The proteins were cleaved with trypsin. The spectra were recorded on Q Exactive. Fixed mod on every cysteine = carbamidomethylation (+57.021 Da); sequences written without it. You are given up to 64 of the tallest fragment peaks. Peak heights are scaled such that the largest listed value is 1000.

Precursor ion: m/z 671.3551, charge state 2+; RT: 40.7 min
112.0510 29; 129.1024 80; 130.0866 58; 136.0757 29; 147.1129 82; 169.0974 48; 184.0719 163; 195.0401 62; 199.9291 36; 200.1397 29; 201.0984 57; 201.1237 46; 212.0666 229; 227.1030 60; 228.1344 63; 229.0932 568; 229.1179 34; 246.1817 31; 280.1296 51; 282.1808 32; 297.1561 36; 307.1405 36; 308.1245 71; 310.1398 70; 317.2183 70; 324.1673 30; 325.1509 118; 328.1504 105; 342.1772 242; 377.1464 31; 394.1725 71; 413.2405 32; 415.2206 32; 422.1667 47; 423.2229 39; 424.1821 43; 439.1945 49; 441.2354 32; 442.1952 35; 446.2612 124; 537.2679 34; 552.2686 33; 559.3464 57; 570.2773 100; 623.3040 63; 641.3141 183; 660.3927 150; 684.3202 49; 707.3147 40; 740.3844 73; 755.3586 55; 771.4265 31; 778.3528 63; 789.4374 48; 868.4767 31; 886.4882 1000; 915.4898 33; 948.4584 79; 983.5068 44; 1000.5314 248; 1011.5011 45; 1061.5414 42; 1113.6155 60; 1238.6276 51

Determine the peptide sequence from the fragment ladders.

Precursor m/z 671.3551, charge 2+, neutral mass 1340.696 Da.

The y ions, taken from the C-terminus, build up from water plus a proton (19.018):
y1 147.1129: +128.0951 = K
y2 246.1817: +99.0688 = V
y3 317.2183: +71.0366 = A
y4 446.2612: +129.0429 = E
y5 559.3464: +113.0852 = L/I
y6 660.3927: +101.0463 = T
y7 789.4374: +129.0447 = E
y8 886.4882: +97.0508 = P
y9 1000.5314: +114.0432 = N
y10 1113.6155: +113.0841 = L/I
End of the y ladder to MH+: 228.09 = a gap, perhaps M + P, or N + N

Starting from a proton (1.007), the b series reads from the N-terminus:
b2 229.0932: +228.0859 = a gap, perhaps M + P, or N + N
b3 342.1772: +113.0840 = L/I

These singly charged ions give only part of the sequence: {228.0859}LNPETLEAVK. L is written for L/I.

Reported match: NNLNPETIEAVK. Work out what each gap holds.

228.0859 = NN (calculated 228.086)
The whole peptide comes to 1340.694 Da, against 1340.696 measured.

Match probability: 0.99
Fragment ions: 886.4882 y8, 229.0932 b2, 1000.5314 y9, 342.1772 b3, 212.0666 b2-NH3, 641.3141 PETIEA internal, 660.3927 y6, 446.2612 y4, 325.1509 b3-NH3, 328.1504 PET internal, 570.2773 PETIE internal, 147.1129 y1, 129.1024 y1-H2O, 317.2183 y3, 310.1398 PET-H2O internal, 228.1344 NL internal, 227.1030 PE internal, 1113.6155 y10, 130.0866 y1-NH3, 559.3464 y5, 201.0984 a2, 439.1945 b4-NH3, 789.4374 y7, 983.5068 y9-NH3, 442.1952 NPET internal, 441.2354 PETI internal, 413.2405 IEAV internal, 415.2206 TIEA internal, 868.4767 y8-H2O, 771.4265 y7-H2O, 246.1817 y2, 324.1673 b3-H2O, 200.1397 NL-CO internal